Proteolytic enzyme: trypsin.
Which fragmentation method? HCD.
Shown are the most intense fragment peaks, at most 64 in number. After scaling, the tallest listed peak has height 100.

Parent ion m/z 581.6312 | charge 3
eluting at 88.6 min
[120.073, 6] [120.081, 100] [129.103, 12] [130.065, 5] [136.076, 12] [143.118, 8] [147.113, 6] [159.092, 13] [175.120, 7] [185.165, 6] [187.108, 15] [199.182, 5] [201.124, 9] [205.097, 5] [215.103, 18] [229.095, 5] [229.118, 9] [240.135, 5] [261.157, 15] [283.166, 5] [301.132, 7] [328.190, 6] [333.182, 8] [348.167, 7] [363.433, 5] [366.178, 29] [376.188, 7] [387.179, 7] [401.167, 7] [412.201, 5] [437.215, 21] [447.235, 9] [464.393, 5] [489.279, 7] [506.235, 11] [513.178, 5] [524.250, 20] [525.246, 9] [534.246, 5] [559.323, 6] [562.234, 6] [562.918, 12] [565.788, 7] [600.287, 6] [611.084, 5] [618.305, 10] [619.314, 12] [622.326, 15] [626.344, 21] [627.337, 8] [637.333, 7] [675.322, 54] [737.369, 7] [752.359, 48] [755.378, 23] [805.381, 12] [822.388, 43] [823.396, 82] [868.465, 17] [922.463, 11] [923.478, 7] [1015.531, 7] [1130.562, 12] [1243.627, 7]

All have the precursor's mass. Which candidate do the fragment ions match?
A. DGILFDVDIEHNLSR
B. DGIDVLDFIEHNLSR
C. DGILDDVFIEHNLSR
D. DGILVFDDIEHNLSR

Candidate B: DGIDVLDFIEHNLSR. Matched b and y ion counts: 5 for A, 11 for B, 6 for C and 5 for D.

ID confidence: confident, 99%
What each peak is:
120.081,imm(F)
755.378,y6
626.344,y5
868.465,y7
622.326,y10(2+)
1130.562,y9
737.369,y6-H2O
1015.531,y8
175.120,y1
489.279,y4
376.188,int LDF
401.167,b4
1243.627,y10
565.788,y9(2+)
Probable co-eluting peptide: DLHASLDAVFGGNWNK (3+), giving y1 147.113, b2 229.118, y2 261.157, b3 366.178, b4 437.215, y3 447.235, b5 524.250, y5 618.305, b6 637.333, y6 675.322, b7 752.359, y7 822.388, b8 823.396, b9 922.463